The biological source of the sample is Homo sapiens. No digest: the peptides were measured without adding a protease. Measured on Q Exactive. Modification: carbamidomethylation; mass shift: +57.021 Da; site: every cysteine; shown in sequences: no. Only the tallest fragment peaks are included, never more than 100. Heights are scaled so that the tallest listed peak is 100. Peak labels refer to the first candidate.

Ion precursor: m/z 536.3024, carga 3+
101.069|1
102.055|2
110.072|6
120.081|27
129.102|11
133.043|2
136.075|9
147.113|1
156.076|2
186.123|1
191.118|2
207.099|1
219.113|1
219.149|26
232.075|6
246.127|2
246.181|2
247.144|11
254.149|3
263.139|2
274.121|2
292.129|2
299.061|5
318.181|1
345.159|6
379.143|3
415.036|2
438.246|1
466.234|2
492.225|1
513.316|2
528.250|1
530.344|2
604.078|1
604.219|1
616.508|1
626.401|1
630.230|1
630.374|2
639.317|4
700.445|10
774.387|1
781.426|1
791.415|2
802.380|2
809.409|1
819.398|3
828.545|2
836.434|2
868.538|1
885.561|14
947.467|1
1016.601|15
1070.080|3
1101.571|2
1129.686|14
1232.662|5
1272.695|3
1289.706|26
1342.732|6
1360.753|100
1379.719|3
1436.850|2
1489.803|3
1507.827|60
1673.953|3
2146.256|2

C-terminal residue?
Lysine, K.

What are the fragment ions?
1360.753  y12
1507.827  y13
120.081  Imm-F
219.149  a2
1289.706  y11
1016.601  y9
885.561  y8
1129.686  y10
129.102  y1-H2O
247.144  b2
700.445  y6
232.075  int AC
345.159  int ACL
1272.695  y11-NH3
379.143  int FAC
513.316  y4-NH3
828.545  y7
133.043  Imm-C(cam)
246.127  int CL-CO
191.118  int FA-CO
274.121  int CL
530.344  y4
186.123  int GK
318.181  b3
492.225  int FACL
219.113  int FA
868.538  y8-NH3
626.401  y5-NH3
147.113  y1

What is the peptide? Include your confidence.
VFACLMGKGLNRIK (confidence 0.99)